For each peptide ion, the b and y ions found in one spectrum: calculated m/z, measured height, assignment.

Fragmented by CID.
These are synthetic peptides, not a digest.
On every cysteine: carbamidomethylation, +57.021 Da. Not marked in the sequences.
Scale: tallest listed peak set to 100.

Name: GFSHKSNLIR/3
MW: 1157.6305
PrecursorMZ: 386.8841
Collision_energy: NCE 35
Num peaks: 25
175.119 8 y1
201.147 3 y3(2+)
205.097 10 b2
215.098 1 b4(2+)
258.169 4 y4(2+)
279.145 1 b5(2+)
288.203 10 y2
292.129 3 b3
301.685 2 y5(2+)
322.661 3 b6(2+)
365.732 17 y6(2+)
379.683 4 b7(2+)
401.287 11 y3
429.188 3 b4
434.262 23 y7(2+)
436.225 6 b8(2+)
477.778 100 y8(2+)
492.767 2 b9(2+)
515.330 8 y4
551.312 2 y9(2+)
557.283 2 b5
602.362 6 y5
644.315 2 b6
730.457 4 y6
758.358 1 b7

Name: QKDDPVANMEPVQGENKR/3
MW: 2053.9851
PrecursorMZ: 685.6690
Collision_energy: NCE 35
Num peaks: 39
209.132 1 y3(2+)
244.111 1 b4(2+)
257.161 1 b2
302.164 1 y5(2+)
303.214 1 y2
342.172 1 b6(2+)
366.193 1 y6(2+)
372.188 1 b3
415.728 1 y7(2+)
417.257 2 y3
464.254 22 y8(2+)
487.215 1 b4
500.232 1 b9(2+)
528.775 3 y9(2+)
546.299 1 y4
584.267 1 b5
594.296 5 y10(2+)
603.321 6 y5
613.280 2 b11(2+)
651.317 12 y11(2+)
686.836 1 y12(2+)
731.379 6 y6
736.370 2 y13(2+)
754.373 1 b7
755.354 1 b14(2+)
784.896 100 y14(2+)
830.448 1 y7
842.410 11 y15(2+)
868.416 1 b8
899.923 25 y16(2+)
927.501 14 y8
940.944 1 b17(2+)
999.456 1 b9
1056.543 2 y9
1128.499 1 b10
1187.584 1 y10
1225.552 1 b11
1324.620 1 b12
1638.743 1 b15

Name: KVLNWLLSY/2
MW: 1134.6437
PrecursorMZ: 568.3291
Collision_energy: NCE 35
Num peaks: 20
182.081 20 y1
228.152 1 b4(2+)
228.171 1 b2
269.113 64 y2
321.192 1 b5(2+)
341.255 10 b3
377.734 1 b6(2+)
382.197 13 y3
434.276 2 b7(2+)
455.298 11 b4
477.792 13 b8(2+)
495.281 18 y4
641.377 24 b5
681.361 14 y5
754.461 30 b6
795.404 12 y6
867.545 100 b7
908.488 4 y7
954.577 52 b8
1007.556 1 y8

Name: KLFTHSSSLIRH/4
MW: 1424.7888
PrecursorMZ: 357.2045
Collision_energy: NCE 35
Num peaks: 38
156.077 29 y1
195.131 1 b3(2+)
209.131 1 y5(3+)
213.135 7 y3(2+)
238.142 1 y6(3+)
238.803 1 b6(3+)
242.186 1 b2
267.152 1 y7(3+)
267.813 1 b7(3+)
269.677 10 y4(2+)
296.824 4 b8(3+)
312.178 32 y2
313.193 15 y5(2+)
314.184 9 b5(2+)
334.519 1 b9(3+)
346.521 5 y9(3+)
372.213 2 b10(3+)
395.544 46 y10(3+)
400.225 55 y7(2+)
401.216 4 b7(2+)
424.247 37 b11(3+)
425.262 37 y3
433.239 100 y11(3+)
444.732 10 b8(2+)
468.754 12 y8(2+)
490.302 1 b4
501.274 13 b9(2+)
519.278 21 y9(2+)
538.346 4 y4
592.812 11 y10(2+)
625.378 4 y5
627.361 1 b5
649.354 1 y11(2+)
712.410 1 y6
714.393 1 b6
799.442 1 y7
801.425 1 b7
888.457 1 b8

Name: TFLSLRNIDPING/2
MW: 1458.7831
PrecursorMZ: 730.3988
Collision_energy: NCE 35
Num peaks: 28
249.123 4 b2
303.166 2 y3
362.207 3 b3
400.219 58 y4
449.239 1 b4
473.279 1 b8(2+)
506.283 1 y9(2+)
515.246 35 y5
530.793 2 b9(2+)
549.799 2 y10(2+)
562.324 3 b5
579.319 6 b10(2+)
606.341 12 y11(2+)
628.330 3 y6
635.861 13 b11(2+)
679.875 3 y12(2+)
718.425 7 b6
742.373 2 y7
832.468 3 b7
898.474 8 y8
945.552 55 b8
1011.558 3 y9
1060.579 100 b9
1098.590 7 y10
1157.631 3 b10
1211.674 4 y11
1270.715 26 b11
1358.743 1 y12

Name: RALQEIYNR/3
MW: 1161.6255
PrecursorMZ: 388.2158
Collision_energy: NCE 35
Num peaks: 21
171.118 1 b3(2+)
175.119 3 y1
226.616 9 y3(2+)
228.146 2 b2
235.148 10 b4(2+)
283.158 15 y4(2+)
289.162 10 y2
299.669 14 b5(2+)
341.230 9 b3
347.680 13 y5(2+)
356.211 58 b6(2+)
437.743 5 b7(2+)
452.225 100 y3
468.251 2 y7(2+)
469.288 6 b4
503.769 1 y8(2+)
565.309 14 y4
598.331 42 b5
694.352 7 y5
711.415 3 b6
874.478 1 b7

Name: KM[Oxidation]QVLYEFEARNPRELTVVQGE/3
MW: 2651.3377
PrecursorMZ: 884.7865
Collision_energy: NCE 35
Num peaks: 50
276.138 2 b2
333.140 3 y3
390.210 1 b6(2+)
404.196 1 b3
432.209 3 y4
454.731 1 b7(2+)
503.265 2 b4
528.265 3 b8(2+)
531.277 2 y5
564.306 1 y10(2+)
616.349 2 b5
621.328 2 y11(2+)
628.305 2 b10(2+)
632.325 2 y6
699.378 3 y12(2+)
706.356 2 b11(2+)
734.897 60 y13(2+)
745.409 3 y7
763.377 5 b12(2+)
779.412 7 b6
811.903 20 b13(2+)
872.952 32 y15(2+)
874.452 13 y8
908.455 3 b7
937.474 13 y16(2+)
954.475 6 b15(2+)
1011.017 6 b16(2+)
1019.005 32 y17(2+)
1030.553 2 y9
1055.523 5 b8
1061.541 4 b17(2+)
1075.547 57 y18(2+)
1111.075 10 b18(2+)
1125.082 40 y19(2+)
1127.605 6 y10
1160.609 35 b19(2+)
1184.566 9 b9
1189.111 86 y20(2+)
1224.639 18 b20(2+)
1241.648 4 y11
1253.150 6 b21(2+)
1255.603 2 b10
1262.629 100 y21(2+)
1397.750 1 y12
1411.704 1 b11
1468.787 1 y13
1525.747 2 b12
1622.800 1 b13
1778.901 1 b14
1873.940 1 y16

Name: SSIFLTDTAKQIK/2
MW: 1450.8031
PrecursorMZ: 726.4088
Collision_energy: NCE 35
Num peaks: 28
260.197 3 y2
288.155 5 b3
388.255 6 y3
402.235 1 y7(2+)
435.224 8 b4
452.759 4 y8(2+)
509.301 9 y9(2+)
516.350 8 y4
548.308 5 b5
582.835 59 y10(2+)
587.388 11 y5
596.814 3 b11(2+)
639.377 31 y11(2+)
649.356 4 b6
653.356 2 b12(2+)
682.893 5 y12(2+)
688.435 31 y6
764.383 4 b7
803.462 38 y7
865.430 3 b8
904.510 100 y8
936.467 4 b9
1017.594 48 y9
1064.562 4 b10
1164.662 27 y10
1192.621 14 b11
1277.746 2 y11
1305.705 17 b12

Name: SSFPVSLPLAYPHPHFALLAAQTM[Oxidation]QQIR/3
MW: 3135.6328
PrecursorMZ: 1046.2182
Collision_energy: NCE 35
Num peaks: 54
322.140 1 b3
346.181 1 y5(2+)
416.262 1 y3
419.193 1 b4
460.735 1 y7(2+)
496.253 1 y8(2+)
518.261 1 b5
531.772 1 y9(2+)
544.320 2 y4
588.314 1 y10(2+)
605.293 1 b6
644.856 1 y11(2+)
680.374 1 y12(2+)
691.356 3 y5
718.377 4 b7
792.403 4 y6
815.430 1 b8
822.438 1 y14(2+)
870.964 2 y15(2+)
920.462 3 y7
924.975 1 b17(2+)
928.514 1 b9
939.494 29 y16(2+)
981.517 4 b18(2+)
991.499 6 y8
999.551 2 b10
1038.059 1 b19(2+)
1062.536 4 y9
1069.552 9 y18(2+)
1105.070 5 y19(2+)
1109.096 4 b21(2+)
1161.612 1 y20(2+)
1162.614 3 b11
1173.126 4 b22(2+)
1175.620 2 y10
1210.139 100 y21(2+)
1266.681 10 y22(2+)
1288.704 1 y11
1297.167 1 b24(2+)
1359.731 4 y24(2+)
1359.741 4 y12
1361.197 3 b25(2+)
1396.726 1 b13
1425.226 3 b26(2+)
1493.779 1 b14
1506.810 1 y13
1525.308 1 y27(2+)
1643.869 1 y14
1740.921 1 y15
1777.906 1 b16
1848.943 1 b17
1877.980 1 y16
1962.027 1 b18
1975.033 1 y17

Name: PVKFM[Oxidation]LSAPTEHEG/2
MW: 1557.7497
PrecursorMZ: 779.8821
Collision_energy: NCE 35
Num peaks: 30
325.223 10 b3
342.141 13 y3
410.225 1 b7(2+)
414.180 1 y8(2+)
471.183 3 y4
472.292 14 b4
494.270 1 b9(2+)
544.240 1 y10(2+)
544.794 1 b10(2+)
572.231 4 y5
609.315 1 b11(2+)
619.327 9 b5
669.284 100 y6
677.845 49 b12(2+)
681.822 69 y12(2+)
731.356 9 y13(2+)
732.411 27 b6
740.321 31 y7
742.366 93 b13(2+)
819.443 17 b7
827.353 44 y8
890.480 58 b8
940.437 25 y9
987.533 2 b9
1087.472 18 y10
1088.581 14 b10
1217.623 22 b11
1234.541 36 y11
1354.682 1 b12
1362.636 5 y12

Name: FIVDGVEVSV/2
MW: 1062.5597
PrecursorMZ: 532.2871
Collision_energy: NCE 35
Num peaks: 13
205.118 8 y2
261.160 6 b2
304.187 2 y3
360.228 2 b3
433.229 79 y4
475.255 4 b4
589.319 1 y6
631.345 100 b6
704.346 4 y7
760.388 2 b7
803.415 3 y8
859.456 9 b8
946.488 11 b9

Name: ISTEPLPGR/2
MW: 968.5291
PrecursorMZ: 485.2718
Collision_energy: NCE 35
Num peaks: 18
175.119 5 y1
201.123 6 b2
232.140 2 y2
270.169 17 y5(2+)
302.171 1 b3
329.193 16 y3
385.214 15 y7(2+)
428.730 2 y8(2+)
431.214 35 b4
442.277 3 y4
528.266 1 b5
539.330 100 y5
641.350 8 b6
668.373 7 y6
738.403 1 b7
769.420 17 y7
795.425 2 b8
856.452 5 y8

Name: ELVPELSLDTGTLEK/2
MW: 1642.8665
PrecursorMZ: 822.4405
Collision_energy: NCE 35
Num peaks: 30
243.134 3 b2
276.155 1 y2
342.202 5 b3
389.239 1 y3
439.255 1 b4
490.287 1 y4
538.795 1 y10(2+)
547.309 2 y5
568.298 1 b5
603.317 1 y11(2+)
648.356 4 y6
651.843 100 y12(2+)
681.382 4 b6
701.377 11 y13(2+)
757.919 1 y14(2+)
763.383 5 y7
768.414 2 b7
876.467 5 y8
881.498 2 b8
963.499 16 y9
996.525 2 b9
1076.583 5 y10
1097.573 1 b10
1154.594 1 b11
1205.626 1 y11
1255.642 1 b12
1302.679 69 y12
1368.726 1 b13
1401.747 2 y13
1497.768 1 b14